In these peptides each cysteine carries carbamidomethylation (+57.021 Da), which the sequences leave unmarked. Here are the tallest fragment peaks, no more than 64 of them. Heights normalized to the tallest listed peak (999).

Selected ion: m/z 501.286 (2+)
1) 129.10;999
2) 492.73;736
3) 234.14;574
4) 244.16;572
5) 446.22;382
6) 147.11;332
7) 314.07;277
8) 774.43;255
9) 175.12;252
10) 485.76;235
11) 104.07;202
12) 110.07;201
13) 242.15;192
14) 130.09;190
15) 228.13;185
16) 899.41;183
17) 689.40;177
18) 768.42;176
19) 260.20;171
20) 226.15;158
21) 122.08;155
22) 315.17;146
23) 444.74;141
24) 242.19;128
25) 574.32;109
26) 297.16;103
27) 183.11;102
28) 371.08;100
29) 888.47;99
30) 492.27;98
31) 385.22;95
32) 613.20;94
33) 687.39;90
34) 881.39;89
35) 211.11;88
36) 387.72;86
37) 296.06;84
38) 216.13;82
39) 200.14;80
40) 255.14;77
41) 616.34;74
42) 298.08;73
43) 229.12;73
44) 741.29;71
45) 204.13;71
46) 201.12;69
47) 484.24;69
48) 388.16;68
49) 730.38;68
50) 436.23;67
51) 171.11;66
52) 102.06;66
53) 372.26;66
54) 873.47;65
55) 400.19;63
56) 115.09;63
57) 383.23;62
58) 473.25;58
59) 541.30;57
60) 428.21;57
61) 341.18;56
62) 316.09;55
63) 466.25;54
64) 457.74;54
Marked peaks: 147.11 is y1 +K | 234.14 is y2 +S | 446.22 is y4 +PD | 574.32 is y5 +K | 774.43 is y7 +SL | 387.72 is y7 2+ | 888.47 is y8 +N | 444.74 is y8 2+ | 228.13 is b2 +LN | 315.17 is b3 +S | 768.42 is b7 | 129.10 is y1-H2O | 130.09 is y1-NH3 | 216.13 is y2-H2O | 428.21 is y4-H2O | 436.23 is y8-NH3 2+ | 211.11 is b2-NH3 | 297.16 is b3-H2O | 200.14 is a2 | 492.27 is parent-H2O 2+ | 341.18 is int(KPD)
Best match: LNSLKPDSK [very strong, 99%]
Modifications: none; Theoretical neutral mass: 1000.5553 Da; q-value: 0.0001; From protein: SET domain-containing protein (AXG93_2255s1040, A0A176W8Z6); Position in protein: 465-473; Protein's organism: Marchantia polymorpha; Measured neutral mass: 1000.557 Da

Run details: Material from Marchantia polymorpha was analysed. Conditions of this sample: run type: fraction series; material: thallus with rhizoids; pooled conditions: Tak-1, Tak-2, Mpfer-1, Mpmri-1; extract: strong cation exchange fractionation; fraction: SCX fraction 8. Digested with trypsin. Fragmentation by HCD; spectra measured on Q Exactive Plus.